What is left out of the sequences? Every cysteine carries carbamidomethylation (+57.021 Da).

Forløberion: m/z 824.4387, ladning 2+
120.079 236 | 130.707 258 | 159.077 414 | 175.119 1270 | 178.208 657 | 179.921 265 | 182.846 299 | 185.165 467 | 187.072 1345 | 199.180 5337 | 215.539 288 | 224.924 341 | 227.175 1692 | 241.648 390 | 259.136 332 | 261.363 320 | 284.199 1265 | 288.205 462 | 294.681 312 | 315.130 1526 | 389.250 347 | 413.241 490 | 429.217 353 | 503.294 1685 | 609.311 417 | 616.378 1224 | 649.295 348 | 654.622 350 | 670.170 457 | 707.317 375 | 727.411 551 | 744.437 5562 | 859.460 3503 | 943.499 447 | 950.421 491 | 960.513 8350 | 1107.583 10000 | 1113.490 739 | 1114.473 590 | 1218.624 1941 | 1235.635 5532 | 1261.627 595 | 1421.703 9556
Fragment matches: y1 +R = 175.12, y2 +L = 288.21, y3 +T = 389.25, y4 +N = 503.29, y5 +L = 616.38, y6 +Q = 744.44, y7 +D = 859.46, y8 +T = 960.51, y9 +F = 1107.58, y10 +Q = 1235.64, y12 +GE = 1421.70, b2 +LL = 227.18, b3 +G = 284.20, b4 +E = 413.24, y6-17 = 727.41, y8-17 = 943.50, y10-17 = 1218.62, y10-18^2+ = 609.31, a2 = 199.18, GE-28 internal = 159.08, GE internal = 187.07, GEQ internal = 315.13, imm(F) = 120.08
Possible peptides:
#1 LLGEQFTDQLNTLR (confidence 0.99)
Theoretical neutral mass: 1646.8628 Da
Precursor error: +0.0 ppm
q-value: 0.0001
Protein match: Protein-lysine N-trimethyltransferase SMYD5 (LOC113505835, A0A7E5WW07)
Location: 187-200
Order not fixed by the main ion series: none

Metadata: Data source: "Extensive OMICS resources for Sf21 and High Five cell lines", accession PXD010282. Species in the dataset: Spodoptera frugiperda and Trichoplusia ni. Sample conditions: strain: High Five; material: cells; extract: tryptic peptides, high pH reversed-phase prefractionated; method: MaxQuant Andromeda peak list, HCD FTMS. The peptides come from proteins digested with trypsin. Fragments with a clear isotope pattern were recalculated as singly charged ions.